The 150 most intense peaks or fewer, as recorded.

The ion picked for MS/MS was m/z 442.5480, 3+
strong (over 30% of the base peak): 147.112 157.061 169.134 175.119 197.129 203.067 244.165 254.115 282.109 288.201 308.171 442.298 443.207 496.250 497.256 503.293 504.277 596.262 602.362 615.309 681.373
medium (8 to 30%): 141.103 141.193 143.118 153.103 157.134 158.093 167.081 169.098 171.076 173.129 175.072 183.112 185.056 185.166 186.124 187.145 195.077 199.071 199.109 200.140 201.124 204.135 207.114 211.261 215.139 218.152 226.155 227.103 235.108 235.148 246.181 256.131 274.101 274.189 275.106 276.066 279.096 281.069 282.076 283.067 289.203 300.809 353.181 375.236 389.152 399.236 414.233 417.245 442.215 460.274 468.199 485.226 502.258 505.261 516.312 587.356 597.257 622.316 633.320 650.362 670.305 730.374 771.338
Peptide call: LH[Carbamidomethyl]C[Carbamidomethyl]QPESELR
Estimated probability: 0.45
Close rivals: [Carbamidomethyl]-LHC[Carbamidomethyl]QPESELR - 0.25
The site of the modification is ambiguous.
Observed mass: 1324.622 Da
Annotated peaks (top candidate):
158.093 y(1)-17
175.119 y(1)
288.201 y(2)
289.203 y(2) isotope
308.171 b(2)
399.236 y(3)-18
417.245 y(3)
468.199 b(3)
504.277 y(4)
596.262 b(4)
615.309 y(5)-18
633.320 y(5)
730.374 y(6)

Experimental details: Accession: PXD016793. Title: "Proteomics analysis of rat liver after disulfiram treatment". Sampled organism(s): Rattus norvegicus. Sample conditions: strain: Sprague-Dawley; material: liver; treatment: disulfiram; dose: 100 mg/kg body weight; medium: standard diet; time: 12 weeks. Digestion of the proteins employed trypsin. Instrument: Q Exactive; fragmentation: HCD.